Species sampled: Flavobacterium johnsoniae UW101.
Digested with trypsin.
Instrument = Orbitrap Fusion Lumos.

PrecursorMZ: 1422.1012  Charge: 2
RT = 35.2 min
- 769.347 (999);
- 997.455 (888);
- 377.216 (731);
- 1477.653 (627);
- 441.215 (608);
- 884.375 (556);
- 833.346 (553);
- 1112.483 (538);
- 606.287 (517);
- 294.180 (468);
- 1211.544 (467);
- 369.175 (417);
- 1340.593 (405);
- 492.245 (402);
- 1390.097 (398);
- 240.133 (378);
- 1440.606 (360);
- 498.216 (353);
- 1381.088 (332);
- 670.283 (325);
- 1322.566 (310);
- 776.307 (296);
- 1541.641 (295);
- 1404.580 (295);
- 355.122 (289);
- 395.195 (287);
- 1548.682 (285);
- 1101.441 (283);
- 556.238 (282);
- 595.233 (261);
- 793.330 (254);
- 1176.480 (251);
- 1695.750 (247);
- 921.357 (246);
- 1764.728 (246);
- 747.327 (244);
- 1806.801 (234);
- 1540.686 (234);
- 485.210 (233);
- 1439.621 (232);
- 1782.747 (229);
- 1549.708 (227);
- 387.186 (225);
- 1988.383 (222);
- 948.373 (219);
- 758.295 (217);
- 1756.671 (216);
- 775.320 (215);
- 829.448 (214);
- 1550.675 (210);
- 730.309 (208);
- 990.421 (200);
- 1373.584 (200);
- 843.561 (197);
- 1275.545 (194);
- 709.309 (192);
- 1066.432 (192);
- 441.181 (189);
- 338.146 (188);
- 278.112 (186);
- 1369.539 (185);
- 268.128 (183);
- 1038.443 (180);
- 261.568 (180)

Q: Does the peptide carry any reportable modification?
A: Yes, namely oxidation on M20.

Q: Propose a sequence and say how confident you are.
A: EKEENYYQFAHEVDLDYNDM(ox)FK (0.99)

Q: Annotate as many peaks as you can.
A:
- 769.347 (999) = y_6-CH4SO;
- 997.455 (888) = y_8-CH4SO;
- 377.216 (731) = y_3-CH4SO;
- 1477.653 (627) = y_12-CH4SO;
- 441.215 (608) = y_3;
- 884.375 (556) = y_7-CH4SO;
- 833.346 (553) = y_6;
- 1112.483 (538) = y_9-CH4SO;
- 606.287 (517) = y_5-CH4SO;
- 294.180 (468) = y_2;
- 1211.544 (467) = y_10-CH4SO;
- 369.175 (417) = b_3-H2O;
- 1340.593 (405) = y_11-CH4SO;
- 492.245 (402) = y_4-CH4SO;
- 1390.097 (398) = precursor-CH4SO(2+);
- 240.133 (378) = b_2-H2O;
- 1440.606 (360) = none;
- 498.216 (353) = b_4-H2O;
- 1381.088 (332) = none;
- 670.283 (325) = y_5;
- 1322.566 (310) = none;
- 776.307 (296) = b_6-NH3;
- 1541.641 (295) = y_12;
- 1404.580 (295) = y_11;
- 355.122 (289) = none;
- 395.195 (287) = none;
- 1548.682 (285) = y_13-CH4SO;
- 1101.441 (283) = none;
- 556.238 (282) = y_4;
- 595.233 (261) = none;
- 793.330 (254) = b_6;
- 1176.480 (251) = y_9;
- 1695.750 (247) = y_14-CH4SO;
- 921.357 (246) = none;
- 1764.728 (246) = b_14-H2O;
- 747.327 (244) = none;
- 1806.801 (234) = none;
- 1540.686 (234) = none;
- 485.210 (233) = internal FAHE;
- 1439.621 (232) = b_11;
- 1782.747 (229) = b_14;
- 1549.708 (227) = none;
- 387.186 (225) = b_3;
- 1988.383 (222) = none;
- 948.373 (219) = y_7;
- 758.295 (217) = none;
- 1756.671 (216) = none;
- 775.320 (215) = b_6-H2O;
- 829.448 (214) = none;
- 1550.675 (210) = none;
- 730.309 (208) = none;
- 990.421 (200) = none;
- 1373.584 (200) = none;
- 843.561 (197) = none;
- 1275.545 (194) = y_10;
- 709.309 (192) = none;
- 1066.432 (192) = b_8-H2O;
- 441.181 (189) = none;
- 338.146 (188) = internal AHE;
- 278.112 (186) = none;
- 1369.539 (185) = none;
- 268.128 (183) = none;
- 1038.443 (180) = none;
- 261.568 (180) = none

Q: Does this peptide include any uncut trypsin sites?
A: 1, after K2.

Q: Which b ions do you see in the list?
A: b3, b6, b11 and b14.

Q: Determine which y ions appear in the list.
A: y2, y3, y4, y5, y6, y7, y9, y10, y11 and y12.

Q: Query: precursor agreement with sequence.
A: The theoretical value, m/z 1422.1107, yields a relative error of -6.7 ppm.